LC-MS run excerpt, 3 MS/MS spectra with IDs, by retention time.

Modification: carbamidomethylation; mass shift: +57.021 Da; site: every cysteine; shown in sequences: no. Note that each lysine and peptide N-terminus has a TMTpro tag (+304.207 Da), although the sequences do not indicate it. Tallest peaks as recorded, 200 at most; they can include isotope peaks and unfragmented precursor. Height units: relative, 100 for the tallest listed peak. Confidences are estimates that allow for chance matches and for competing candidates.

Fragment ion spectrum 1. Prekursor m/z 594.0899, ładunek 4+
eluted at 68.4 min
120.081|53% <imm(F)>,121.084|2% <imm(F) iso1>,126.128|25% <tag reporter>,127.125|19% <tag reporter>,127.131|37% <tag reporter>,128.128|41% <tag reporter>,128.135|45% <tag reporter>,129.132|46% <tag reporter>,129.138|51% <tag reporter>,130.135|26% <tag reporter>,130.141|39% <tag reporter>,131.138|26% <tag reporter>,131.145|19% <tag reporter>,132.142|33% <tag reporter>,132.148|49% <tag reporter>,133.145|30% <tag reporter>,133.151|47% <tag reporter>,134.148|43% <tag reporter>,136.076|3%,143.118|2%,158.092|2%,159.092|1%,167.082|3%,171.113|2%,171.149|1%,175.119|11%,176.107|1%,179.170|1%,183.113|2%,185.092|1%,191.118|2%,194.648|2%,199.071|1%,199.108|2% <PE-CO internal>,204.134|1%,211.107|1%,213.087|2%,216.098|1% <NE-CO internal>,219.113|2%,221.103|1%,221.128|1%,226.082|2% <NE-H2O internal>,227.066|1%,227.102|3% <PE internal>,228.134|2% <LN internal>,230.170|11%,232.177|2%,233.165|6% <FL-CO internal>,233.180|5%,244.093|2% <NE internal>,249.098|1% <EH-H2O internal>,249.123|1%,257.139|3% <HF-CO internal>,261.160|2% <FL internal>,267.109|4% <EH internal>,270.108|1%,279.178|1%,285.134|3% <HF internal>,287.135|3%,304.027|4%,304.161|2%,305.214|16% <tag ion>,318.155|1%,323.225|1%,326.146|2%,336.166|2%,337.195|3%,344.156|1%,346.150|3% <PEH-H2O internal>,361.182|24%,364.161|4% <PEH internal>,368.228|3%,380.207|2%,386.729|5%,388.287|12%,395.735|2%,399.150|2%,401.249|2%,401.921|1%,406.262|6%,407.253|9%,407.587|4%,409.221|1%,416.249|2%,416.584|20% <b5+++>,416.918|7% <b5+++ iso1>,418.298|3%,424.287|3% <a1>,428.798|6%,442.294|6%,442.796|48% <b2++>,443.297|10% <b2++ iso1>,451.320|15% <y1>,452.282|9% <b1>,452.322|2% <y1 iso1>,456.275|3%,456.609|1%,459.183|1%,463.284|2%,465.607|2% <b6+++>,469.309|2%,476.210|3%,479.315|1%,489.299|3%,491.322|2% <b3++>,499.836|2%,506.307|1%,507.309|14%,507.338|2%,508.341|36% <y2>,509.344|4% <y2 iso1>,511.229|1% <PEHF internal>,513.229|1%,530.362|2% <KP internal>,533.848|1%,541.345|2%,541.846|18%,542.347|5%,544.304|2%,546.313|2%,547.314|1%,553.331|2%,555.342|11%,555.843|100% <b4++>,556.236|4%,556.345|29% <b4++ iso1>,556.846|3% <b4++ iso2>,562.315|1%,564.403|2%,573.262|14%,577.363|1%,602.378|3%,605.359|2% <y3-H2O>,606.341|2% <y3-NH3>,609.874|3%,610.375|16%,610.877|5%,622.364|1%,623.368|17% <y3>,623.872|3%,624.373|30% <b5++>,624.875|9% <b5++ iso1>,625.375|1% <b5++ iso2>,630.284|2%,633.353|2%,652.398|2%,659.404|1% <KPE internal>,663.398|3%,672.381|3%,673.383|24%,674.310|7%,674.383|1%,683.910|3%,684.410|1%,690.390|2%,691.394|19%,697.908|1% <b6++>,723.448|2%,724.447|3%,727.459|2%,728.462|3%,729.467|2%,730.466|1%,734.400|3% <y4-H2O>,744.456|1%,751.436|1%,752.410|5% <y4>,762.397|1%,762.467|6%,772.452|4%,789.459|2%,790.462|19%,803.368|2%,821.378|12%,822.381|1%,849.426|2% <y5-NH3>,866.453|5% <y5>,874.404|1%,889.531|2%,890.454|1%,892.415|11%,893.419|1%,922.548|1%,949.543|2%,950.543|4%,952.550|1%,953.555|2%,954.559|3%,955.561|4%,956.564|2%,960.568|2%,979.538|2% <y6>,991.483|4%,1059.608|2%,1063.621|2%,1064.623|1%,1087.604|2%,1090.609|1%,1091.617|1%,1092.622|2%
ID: FKPEHFLNEN(deam)GK
How sure: almost certain

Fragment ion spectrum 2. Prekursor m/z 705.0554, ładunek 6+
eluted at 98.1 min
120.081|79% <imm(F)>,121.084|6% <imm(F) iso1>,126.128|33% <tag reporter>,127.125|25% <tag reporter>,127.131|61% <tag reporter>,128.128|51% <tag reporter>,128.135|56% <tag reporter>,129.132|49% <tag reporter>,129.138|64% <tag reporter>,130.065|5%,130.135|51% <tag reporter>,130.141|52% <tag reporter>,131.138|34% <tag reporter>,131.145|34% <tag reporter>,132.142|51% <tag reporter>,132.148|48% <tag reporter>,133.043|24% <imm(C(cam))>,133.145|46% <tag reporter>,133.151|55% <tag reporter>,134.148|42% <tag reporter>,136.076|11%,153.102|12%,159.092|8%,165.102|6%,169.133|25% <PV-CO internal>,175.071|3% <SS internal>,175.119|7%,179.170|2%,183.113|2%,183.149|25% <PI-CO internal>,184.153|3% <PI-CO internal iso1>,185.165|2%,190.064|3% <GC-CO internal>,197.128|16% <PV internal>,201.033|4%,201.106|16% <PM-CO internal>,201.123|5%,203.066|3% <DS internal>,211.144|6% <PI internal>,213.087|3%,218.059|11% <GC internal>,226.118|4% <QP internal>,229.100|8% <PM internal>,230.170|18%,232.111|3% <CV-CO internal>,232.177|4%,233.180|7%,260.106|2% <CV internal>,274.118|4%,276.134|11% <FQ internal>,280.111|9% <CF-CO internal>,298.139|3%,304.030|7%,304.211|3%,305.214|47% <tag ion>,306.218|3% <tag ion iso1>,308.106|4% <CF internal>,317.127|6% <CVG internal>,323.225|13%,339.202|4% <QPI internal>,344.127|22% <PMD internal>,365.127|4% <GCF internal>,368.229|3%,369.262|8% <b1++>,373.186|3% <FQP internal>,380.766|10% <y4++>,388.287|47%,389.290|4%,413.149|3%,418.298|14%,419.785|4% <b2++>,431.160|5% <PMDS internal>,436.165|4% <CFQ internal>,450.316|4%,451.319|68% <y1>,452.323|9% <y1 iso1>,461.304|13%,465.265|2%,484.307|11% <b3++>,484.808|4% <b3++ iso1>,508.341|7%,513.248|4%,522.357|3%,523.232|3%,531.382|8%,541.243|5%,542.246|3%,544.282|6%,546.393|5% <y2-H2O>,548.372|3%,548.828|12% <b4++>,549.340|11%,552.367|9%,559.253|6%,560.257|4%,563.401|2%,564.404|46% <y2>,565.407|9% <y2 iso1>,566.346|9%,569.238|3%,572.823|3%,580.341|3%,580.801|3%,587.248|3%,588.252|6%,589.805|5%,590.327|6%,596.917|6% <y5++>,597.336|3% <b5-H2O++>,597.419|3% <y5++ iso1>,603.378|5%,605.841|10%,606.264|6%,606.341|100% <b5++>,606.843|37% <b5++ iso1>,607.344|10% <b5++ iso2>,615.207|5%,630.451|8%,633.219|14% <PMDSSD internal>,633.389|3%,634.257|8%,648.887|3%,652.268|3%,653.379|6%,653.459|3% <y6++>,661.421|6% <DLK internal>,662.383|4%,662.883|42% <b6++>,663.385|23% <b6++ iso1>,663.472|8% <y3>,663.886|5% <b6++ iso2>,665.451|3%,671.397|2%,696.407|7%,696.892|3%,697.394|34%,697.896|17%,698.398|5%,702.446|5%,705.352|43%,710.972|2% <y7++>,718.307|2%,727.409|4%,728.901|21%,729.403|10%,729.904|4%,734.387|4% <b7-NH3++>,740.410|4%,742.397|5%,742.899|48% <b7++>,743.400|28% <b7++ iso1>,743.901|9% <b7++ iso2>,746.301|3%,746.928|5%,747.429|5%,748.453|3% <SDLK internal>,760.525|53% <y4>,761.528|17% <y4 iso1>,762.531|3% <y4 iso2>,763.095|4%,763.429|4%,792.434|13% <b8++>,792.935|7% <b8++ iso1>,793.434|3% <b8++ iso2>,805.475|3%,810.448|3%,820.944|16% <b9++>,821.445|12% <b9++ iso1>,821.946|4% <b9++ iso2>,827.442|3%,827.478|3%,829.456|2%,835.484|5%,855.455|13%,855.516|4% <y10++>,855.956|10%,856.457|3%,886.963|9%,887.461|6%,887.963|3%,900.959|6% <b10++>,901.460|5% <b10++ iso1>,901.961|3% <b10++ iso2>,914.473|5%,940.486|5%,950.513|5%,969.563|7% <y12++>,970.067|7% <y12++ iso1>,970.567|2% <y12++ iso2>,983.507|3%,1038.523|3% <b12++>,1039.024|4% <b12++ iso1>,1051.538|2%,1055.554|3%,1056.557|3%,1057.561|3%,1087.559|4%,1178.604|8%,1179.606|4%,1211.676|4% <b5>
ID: KTEEDLCVGCFQPIPMDSSDLKPVLK picked at isotope +2
How sure: almost certain

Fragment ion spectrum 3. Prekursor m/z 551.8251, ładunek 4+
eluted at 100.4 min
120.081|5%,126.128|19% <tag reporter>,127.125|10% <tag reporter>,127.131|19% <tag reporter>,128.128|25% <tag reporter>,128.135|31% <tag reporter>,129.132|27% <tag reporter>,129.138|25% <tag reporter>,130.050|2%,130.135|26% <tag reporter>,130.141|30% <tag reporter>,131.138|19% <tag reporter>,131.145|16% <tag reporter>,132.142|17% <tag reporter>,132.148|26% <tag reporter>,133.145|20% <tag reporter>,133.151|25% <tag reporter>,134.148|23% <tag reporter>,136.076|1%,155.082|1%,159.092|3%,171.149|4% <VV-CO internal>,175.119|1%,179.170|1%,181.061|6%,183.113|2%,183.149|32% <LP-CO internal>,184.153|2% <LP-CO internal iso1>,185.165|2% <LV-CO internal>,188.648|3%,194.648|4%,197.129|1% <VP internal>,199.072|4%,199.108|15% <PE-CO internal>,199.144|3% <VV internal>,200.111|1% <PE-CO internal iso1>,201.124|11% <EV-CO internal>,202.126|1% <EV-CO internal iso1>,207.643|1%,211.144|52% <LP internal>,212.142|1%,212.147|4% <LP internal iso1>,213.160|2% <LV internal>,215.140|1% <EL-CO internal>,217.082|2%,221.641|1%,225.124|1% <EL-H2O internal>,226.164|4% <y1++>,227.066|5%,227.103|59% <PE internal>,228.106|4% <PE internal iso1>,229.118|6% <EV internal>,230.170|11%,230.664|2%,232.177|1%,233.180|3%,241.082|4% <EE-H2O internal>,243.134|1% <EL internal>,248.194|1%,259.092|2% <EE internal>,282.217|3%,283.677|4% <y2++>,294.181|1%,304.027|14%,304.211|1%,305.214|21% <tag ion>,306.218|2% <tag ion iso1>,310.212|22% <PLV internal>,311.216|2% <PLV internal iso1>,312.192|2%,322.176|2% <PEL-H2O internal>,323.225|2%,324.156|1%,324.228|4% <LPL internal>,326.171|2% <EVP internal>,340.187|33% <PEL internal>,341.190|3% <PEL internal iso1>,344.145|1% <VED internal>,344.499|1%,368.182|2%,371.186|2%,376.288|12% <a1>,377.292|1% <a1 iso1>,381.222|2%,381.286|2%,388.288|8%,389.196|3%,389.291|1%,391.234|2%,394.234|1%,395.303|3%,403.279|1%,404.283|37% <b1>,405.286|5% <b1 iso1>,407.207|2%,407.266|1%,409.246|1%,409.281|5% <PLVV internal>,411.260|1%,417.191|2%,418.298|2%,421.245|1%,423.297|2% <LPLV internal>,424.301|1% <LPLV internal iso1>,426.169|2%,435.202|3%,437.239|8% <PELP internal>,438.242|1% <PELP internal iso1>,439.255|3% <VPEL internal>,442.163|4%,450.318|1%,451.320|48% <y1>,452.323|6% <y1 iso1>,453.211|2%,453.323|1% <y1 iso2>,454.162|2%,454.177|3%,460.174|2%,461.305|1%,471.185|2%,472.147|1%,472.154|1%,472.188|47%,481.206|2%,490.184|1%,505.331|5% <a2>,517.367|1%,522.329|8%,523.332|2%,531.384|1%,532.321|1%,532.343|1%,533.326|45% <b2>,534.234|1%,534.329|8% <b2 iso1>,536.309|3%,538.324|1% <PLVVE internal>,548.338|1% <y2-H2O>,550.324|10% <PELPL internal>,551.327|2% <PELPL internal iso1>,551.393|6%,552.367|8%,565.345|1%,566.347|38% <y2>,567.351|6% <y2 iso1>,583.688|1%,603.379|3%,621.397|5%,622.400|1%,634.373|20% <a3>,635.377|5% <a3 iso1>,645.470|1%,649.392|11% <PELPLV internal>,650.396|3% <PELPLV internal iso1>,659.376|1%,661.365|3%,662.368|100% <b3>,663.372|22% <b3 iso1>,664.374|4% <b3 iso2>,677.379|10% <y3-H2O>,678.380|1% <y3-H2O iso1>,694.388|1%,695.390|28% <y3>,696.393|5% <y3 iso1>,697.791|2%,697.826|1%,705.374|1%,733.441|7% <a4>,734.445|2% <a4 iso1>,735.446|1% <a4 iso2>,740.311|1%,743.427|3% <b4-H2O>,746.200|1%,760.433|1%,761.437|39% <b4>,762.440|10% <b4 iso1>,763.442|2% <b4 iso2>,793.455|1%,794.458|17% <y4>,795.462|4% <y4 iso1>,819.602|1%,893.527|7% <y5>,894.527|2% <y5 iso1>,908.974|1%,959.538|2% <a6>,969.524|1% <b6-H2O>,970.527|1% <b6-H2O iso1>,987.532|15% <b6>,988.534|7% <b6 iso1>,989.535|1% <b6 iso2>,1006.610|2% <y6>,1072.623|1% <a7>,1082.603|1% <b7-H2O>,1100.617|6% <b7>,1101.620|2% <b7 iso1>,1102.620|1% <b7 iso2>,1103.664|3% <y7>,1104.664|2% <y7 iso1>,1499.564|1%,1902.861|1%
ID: VEEVPELPLVVEDK picked at isotope +1
How sure: almost certain

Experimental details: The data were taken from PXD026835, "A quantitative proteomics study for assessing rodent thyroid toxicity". The sample comes from Rattus norvegicus. Digestion protease: trypsin. Spectra were recorded on Q Exactive HF using HCD fragmentation.